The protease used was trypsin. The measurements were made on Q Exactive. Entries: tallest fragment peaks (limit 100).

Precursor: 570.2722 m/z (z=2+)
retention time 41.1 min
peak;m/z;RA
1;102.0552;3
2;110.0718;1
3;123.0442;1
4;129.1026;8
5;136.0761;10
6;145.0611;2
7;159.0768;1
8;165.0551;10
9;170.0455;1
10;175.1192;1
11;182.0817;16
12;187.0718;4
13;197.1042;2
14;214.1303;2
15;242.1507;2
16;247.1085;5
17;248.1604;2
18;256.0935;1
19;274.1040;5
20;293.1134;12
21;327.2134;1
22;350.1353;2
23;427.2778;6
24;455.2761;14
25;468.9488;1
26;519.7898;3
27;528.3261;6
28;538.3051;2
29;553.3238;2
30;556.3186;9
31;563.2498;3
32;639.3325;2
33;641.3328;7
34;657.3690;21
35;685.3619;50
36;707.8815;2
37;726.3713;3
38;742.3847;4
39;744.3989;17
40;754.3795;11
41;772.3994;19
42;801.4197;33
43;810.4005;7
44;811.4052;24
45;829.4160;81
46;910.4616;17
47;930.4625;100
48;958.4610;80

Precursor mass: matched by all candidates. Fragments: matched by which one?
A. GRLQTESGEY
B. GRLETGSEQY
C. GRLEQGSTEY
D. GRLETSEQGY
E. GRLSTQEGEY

A, peptide GRLQTESGEY. Ion matches (b and y): 9 for A, 4 for B, 6 for C, 4 for D and 6 for E.

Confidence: confident, 99%
What each peak is: imm E 102.0552 | imm Y 136.0761 | int(SG) 145.0611 | int(GE-CO) 159.0768 | y1 182.0817 | int(GE) 187.0718 | b2-NH3 197.1042 | b2 214.1303 | int(LQ) 242.1507 | int(ESG-H2O) 256.0935 | int(ESG) 274.1040 | y2-H2O 293.1134 | b3 327.2134 | y3-H2O 350.1353 | a4 427.2778 | b4 455.2761 | a5 528.3261 | b5-H2O 538.3051 | b5 556.3186 | a6 657.3690 | b6 685.3619 | a7 744.3989 | b7-H2O 754.3795 | b7 772.3994 | a8 801.4197 | b8-H2O 811.4052 | b8 829.4160 | a9 930.4625 | b9 958.4610